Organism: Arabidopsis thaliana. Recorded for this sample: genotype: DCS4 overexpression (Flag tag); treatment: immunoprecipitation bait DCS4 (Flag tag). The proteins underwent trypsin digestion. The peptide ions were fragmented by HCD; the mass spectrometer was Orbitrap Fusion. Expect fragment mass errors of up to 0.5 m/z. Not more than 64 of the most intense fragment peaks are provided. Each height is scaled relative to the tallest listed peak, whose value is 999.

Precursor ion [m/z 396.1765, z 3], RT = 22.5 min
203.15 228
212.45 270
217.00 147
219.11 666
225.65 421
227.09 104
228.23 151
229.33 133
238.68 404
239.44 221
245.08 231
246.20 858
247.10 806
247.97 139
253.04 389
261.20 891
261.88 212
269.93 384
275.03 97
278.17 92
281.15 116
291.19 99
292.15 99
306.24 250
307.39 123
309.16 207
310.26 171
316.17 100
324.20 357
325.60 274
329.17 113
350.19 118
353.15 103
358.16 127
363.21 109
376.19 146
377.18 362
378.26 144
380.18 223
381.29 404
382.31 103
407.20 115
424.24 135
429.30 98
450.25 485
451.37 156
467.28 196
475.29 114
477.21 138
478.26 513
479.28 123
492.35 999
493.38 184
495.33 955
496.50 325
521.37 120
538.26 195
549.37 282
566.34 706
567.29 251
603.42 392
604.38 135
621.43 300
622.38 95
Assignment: ADHGNAEDMVK (prob. 99%)
Modified residues: none | Elemental formula: C47H75N15O19S | Calculated monoisotopic mass: 1185.5084 Da | Share of listed intensity explained: 37% | Cleavages seen: 7 of 10 | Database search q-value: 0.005 | Order not fixed by the main ion series: A1-H3, V10-K11
Peak labels:
203.15 228 none
212.45 270 none
217.00 147 none
219.11 666 none
225.65 421 none
227.09 104 none
228.23 151 y(2)-18
229.33 133 none
238.68 404 none
239.44 221 none
245.08 231 none
246.20 858 y(2)
247.10 806 none
247.97 139 none
253.04 389 none
261.20 891 none
261.88 212 none
269.93 384 none
275.03 97 none
278.17 92 none
281.15 116 none
291.19 99 none
292.15 99 none
306.24 250 b(3)-18
307.39 123 none
309.16 207 none
310.26 171 none
316.17 100 none
324.20 357 b(3)
325.60 274 none
329.17 113 none
350.19 118 none
353.15 103 none
358.16 127 none
363.21 109 b(4)-18
376.19 146 none
377.18 362 y(3)
378.26 144 none
380.18 223 none
381.29 404 b(4)
382.31 103 b(4) M+1
407.20 115 none
424.24 135 none
429.30 98 none
450.25 485 none
451.37 156 none
467.28 196 none
475.29 114 y(4)-17
477.21 138 none
478.26 513 none
479.28 123 none
492.35 999 y(4)
493.38 184 y(4) M+1
495.33 955 b(5)
496.50 325 b(5) M+1
521.37 120 none
538.26 195 none
549.37 282 none
566.34 706 b(6)
567.29 251 b(6) M+1
603.42 392 none
604.38 135 none
621.43 300 y(5)
622.38 95 y(5) M+1